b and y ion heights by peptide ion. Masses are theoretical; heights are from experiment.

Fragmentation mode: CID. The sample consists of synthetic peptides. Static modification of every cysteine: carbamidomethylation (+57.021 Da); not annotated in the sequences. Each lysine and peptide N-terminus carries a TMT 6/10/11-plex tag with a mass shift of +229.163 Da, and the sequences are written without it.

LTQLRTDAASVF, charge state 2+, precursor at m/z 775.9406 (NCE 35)
m/z=343.254; int=23; label=b1,
m/z=444.302; int=6; label=b2,
m/z=471.800; int=3; label=b6^2+,
m/z=490.264; int=5; label=y9^2+,
m/z=494.261; int=3; label=y5,
m/z=529.314; int=94; label=b7^2+,
m/z=554.293; int=5; label=y10^2+,
m/z=564.832; int=17; label=b8^2+,
m/z=572.361; int=20; label=b3,
m/z=600.351; int=27; label=b9^2+,
m/z=604.817; int=3; label=y11^2+,
m/z=609.288; int=9; label=y6,
m/z=643.867; int=100; label=b10^2+,
m/z=685.445; int=25; label=b4,
m/z=693.401; int=75; label=b11^2+,
m/z=710.336; int=11; label=y7,
m/z=841.546; int=5; label=b5,
m/z=866.437; int=6; label=y8,
m/z=942.593; int=3; label=b6,
m/z=979.521; int=8; label=y9,
m/z=1057.620; int=8; label=b7,
m/z=1107.579; int=6; label=y10,
m/z=1128.657; int=5; label=b8,
m/z=1199.695; int=6; label=b9,
m/z=1208.627; int=39; label=y11,
m/z=1286.727; int=11; label=b10,
m/z=1385.795; int=2; label=b11

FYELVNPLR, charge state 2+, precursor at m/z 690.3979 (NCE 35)
m/z=377.239; int=30; label=b1,
m/z=385.256; int=18; label=y3,
m/z=499.299; int=15; label=y4,
m/z=540.302; int=20; label=b2,
m/z=598.367; int=16; label=y5,
m/z=669.345; int=83; label=b3,
m/z=711.451; int=59; label=y6,
m/z=782.429; int=74; label=b4,
m/z=840.494; int=31; label=y7,
m/z=881.497; int=71; label=b5,
m/z=995.540; int=100; label=b6,
m/z=1003.557; int=75; label=y8,
m/z=1092.593; int=9; label=b7,
m/z=1205.677; int=28; label=b8

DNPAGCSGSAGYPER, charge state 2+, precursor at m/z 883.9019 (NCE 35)
m/z=345.197; int=40; label=b1,
m/z=401.214; int=19; label=y3,
m/z=459.240; int=41; label=b2,
m/z=556.293; int=9; label=b3,
m/z=564.278; int=6; label=y4,
m/z=621.299; int=15; label=y5,
m/z=627.330; int=18; label=b4,
m/z=654.786; int=6; label=y13^2+,
m/z=684.351; int=10; label=b5,
m/z=692.336; int=12; label=y6,
m/z=711.807; int=2; label=y14^2+,
m/z=779.368; int=7; label=y7,
m/z=836.390; int=16; label=y8,
m/z=844.382; int=15; label=b6,
m/z=923.422; int=22; label=y9,
m/z=931.414; int=6; label=b7,
m/z=988.436; int=6; label=b8,
m/z=1075.468; int=13; label=b9,
m/z=1083.452; int=13; label=y10,
m/z=1140.474; int=39; label=y11,
m/z=1146.505; int=17; label=b10,
m/z=1203.526; int=21; label=b11,
m/z=1211.511; int=17; label=y12,
m/z=1308.564; int=100; label=y13,
m/z=1366.589; int=61; label=b12,
m/z=1422.607; int=79; label=y14,
m/z=1592.685; int=29; label=b14

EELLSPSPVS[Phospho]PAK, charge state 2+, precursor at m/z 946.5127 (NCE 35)
m/z=359.213; int=1; label=b1,
m/z=376.276; int=4; label=y1,
m/z=488.255; int=2; label=b2,
m/z=544.366; int=11; label=y3,
m/z=601.339; int=3; label=b3,
m/z=714.424; int=8; label=b4,
m/z=801.456; int=13; label=b5,
m/z=810.432; int=2; label=y5,
m/z=898.508; int=100; label=b6,
m/z=907.485; int=4; label=y6,
m/z=985.540; int=3; label=b7,
m/z=994.517; int=5; label=y7,
m/z=1091.570; int=4; label=y8,
m/z=1178.602; int=2; label=y9,
m/z=1181.661; int=2; label=b9,
m/z=1516.750; int=1; label=b12

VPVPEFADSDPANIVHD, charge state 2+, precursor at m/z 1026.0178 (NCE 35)
m/z=329.239; int=12; label=b1,
m/z=370.172; int=4; label=y3,
m/z=426.291; int=2; label=b2,
m/z=483.256; int=2; label=y4,
m/z=525.360; int=18; label=b3,
m/z=597.299; int=3; label=y5,
m/z=650.794; int=1; label=y12^2+,
m/z=668.336; int=1; label=y6,
m/z=751.455; int=6; label=b5,
m/z=763.842; int=6; label=y14^2+,
m/z=765.389; int=62; label=y7,
m/z=813.376; int=1; label=y15^2+,
m/z=861.902; int=4; label=y16^2+,
m/z=880.416; int=3; label=y8,
m/z=898.524; int=5; label=b6,
m/z=959.499; int=29; label=b16^2+,
m/z=967.448; int=17; label=y9,
m/z=969.561; int=14; label=b7,
m/z=1082.475; int=4; label=y10,
m/z=1084.588; int=22; label=b8,
m/z=1153.512; int=3; label=y11,
m/z=1171.620; int=5; label=b9,
m/z=1286.647; int=100; label=b10,
m/z=1300.580; int=4; label=y12,
m/z=1454.736; int=4; label=b12,
m/z=1526.676; int=12; label=y14,
m/z=1568.779; int=4; label=b13,
m/z=1681.864; int=11; label=b14,
m/z=1722.797; int=28; label=y16,
m/z=1780.932; int=18; label=b15

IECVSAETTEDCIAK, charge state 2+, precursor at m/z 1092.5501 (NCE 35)
m/z=343.254; int=10; label=b1,
m/z=376.276; int=21; label=y1,
m/z=447.313; int=23; label=y2,
m/z=472.297; int=23; label=b2,
m/z=560.397; int=6; label=y3,
m/z=632.328; int=33; label=b3,
m/z=720.428; int=100; label=y4,
m/z=731.396; int=38; label=b4,
m/z=818.428; int=29; label=b5,
m/z=835.455; int=33; label=y5,
m/z=889.465; int=27; label=b6,
m/z=964.497; int=18; label=y6,
m/z=1018.508; int=65; label=b7,
m/z=1065.545; int=27; label=y7,
m/z=1119.555; int=17; label=b8,
m/z=1166.592; int=52; label=y8,
m/z=1220.603; int=7; label=b9,
m/z=1295.635; int=34; label=y9,
m/z=1349.646; int=22; label=b10,
m/z=1366.672; int=28; label=y10,
m/z=1453.704; int=77; label=y11,
m/z=1464.673; int=99; label=b11,
m/z=1552.773; int=14; label=y12,
m/z=1624.703; int=11; label=b12,
m/z=1712.803; int=26; label=y13,
m/z=1737.787; int=15; label=b13,
m/z=1808.824; int=27; label=b14,
m/z=1841.846; int=18; label=y14

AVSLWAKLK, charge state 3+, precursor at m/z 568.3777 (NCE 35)
m/z=188.642; int=4; label=y1^2+,
m/z=301.207; int=19; label=b1,
m/z=376.276; int=74; label=y1,
m/z=400.276; int=22; label=b2,
m/z=423.812; int=15; label=y3^2+,
m/z=459.331; int=22; label=y4^2+,
m/z=487.308; int=19; label=b3,
m/z=489.360; int=93; label=y2,
m/z=552.371; int=33; label=y5^2+,
m/z=600.392; int=19; label=b4,
m/z=607.887; int=100; label=b7^2+,
m/z=608.913; int=44; label=y6^2+,
m/z=652.429; int=52; label=y7^2+,
m/z=664.429; int=41; label=b8^2+,
m/z=701.963; int=37; label=y8^2+,
m/z=786.471; int=15; label=b5,
m/z=846.618; int=4; label=y3,
m/z=857.508; int=7; label=b6,
m/z=917.655; int=7; label=y4,
m/z=1103.734; int=4; label=y5